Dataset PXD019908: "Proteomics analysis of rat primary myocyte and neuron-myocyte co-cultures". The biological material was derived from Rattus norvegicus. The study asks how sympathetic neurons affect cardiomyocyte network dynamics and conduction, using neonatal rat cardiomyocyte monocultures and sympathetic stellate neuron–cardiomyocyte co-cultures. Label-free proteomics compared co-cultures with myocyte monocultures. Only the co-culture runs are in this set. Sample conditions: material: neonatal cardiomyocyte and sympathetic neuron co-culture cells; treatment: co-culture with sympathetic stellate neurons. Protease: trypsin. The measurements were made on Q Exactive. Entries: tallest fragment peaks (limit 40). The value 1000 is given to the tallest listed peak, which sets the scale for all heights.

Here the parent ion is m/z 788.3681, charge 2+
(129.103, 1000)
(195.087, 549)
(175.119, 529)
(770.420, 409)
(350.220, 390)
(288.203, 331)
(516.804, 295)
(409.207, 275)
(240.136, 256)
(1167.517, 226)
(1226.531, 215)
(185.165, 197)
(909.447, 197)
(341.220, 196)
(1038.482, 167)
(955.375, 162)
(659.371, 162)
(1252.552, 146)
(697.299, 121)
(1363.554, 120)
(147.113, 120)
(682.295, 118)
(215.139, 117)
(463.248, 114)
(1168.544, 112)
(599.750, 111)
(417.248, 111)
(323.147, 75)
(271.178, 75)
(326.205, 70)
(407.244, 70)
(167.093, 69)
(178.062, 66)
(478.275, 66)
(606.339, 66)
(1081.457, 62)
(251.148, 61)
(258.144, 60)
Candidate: VLHGAQTSDEEKDF
Match confidence: almost certain, 99%
Modified residues: none
Intensity explained: 28%
Backbone bonds with an ion: 8 of 13
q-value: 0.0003
What each peak is:
a2: 185.165
b3: 350.220
b4: 407.244
y3: 409.207
b5: 478.275
b6: 606.339
y12(2+): 682.295
b9: 909.447
b10: 1038.482
b11: 1167.517
y11: 1226.531
y12: 1363.554